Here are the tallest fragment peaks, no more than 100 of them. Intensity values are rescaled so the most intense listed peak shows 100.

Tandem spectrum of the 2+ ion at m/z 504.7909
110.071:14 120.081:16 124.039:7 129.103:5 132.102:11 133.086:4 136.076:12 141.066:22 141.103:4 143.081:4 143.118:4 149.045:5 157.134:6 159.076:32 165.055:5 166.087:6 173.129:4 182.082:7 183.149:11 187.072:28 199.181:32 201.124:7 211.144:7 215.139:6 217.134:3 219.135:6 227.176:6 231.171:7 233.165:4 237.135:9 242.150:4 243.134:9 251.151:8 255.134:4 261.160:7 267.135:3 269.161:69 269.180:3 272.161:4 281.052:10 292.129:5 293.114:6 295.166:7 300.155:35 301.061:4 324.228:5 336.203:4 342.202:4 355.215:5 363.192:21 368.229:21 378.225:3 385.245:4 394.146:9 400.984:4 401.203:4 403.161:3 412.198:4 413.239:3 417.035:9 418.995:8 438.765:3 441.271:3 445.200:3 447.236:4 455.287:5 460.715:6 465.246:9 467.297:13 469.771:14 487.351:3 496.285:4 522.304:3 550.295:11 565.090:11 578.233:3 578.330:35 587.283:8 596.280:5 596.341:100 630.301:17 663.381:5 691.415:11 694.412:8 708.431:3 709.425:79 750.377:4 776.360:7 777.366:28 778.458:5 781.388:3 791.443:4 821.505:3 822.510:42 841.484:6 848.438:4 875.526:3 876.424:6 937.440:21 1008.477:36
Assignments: 596.341 = y(5), 709.425 = y(6), 269.161 = y(2), 822.510 = y(7), 300.155 = b(3), 578.330 = y(5)-H2O, 159.076 = a(2), 199.181 = internal-LI-CO, 187.072 = b(2), 368.229 = y(3), 110.071 = imm(H), 467.297 = y(4), 132.102 = y(1), 691.415 = y(6)-H2O, 465.246 = internal-EVVH, 243.134 = internal-EL, 237.135 = internal-VH, 251.151 = y(2)-H2O, 227.176 = internal-LI, 215.139 = internal-EL-CO, 455.287 = internal-LIEV, 355.215 = y(6)++, 385.245 = a(4), 342.202 = internal-IEV, 272.161 = a(3), 336.203 = internal-VVH, 413.239 = b(4), 441.271 = internal-IEVV
Peptide call: GELIEVVHL [firm, 99%]
Modifications: none | Formula: C46H77N11O14 | Share of listed intensity explained: 54% | Backbone bonds with an ion: 7 of 8 | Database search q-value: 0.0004 | Protein: Uridine diphosphate glucose pyrophosphatase NUDT14 (NUDT14, O95848) | Position in protein: 176-184 | Order taken from the database: G1-E2

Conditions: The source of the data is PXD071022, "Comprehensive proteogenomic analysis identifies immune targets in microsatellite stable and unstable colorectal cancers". The sample is from Homo sapiens. Conditions of this sample: material: primary tumor tissue (colon); clinical group: colorectal adenocarcinoma; extract: HLA class I peptides (W6/32 immunoprecipitation). No protease step here; the peptides were measured undigested. The peptides were measured on Orbitrap Ascend.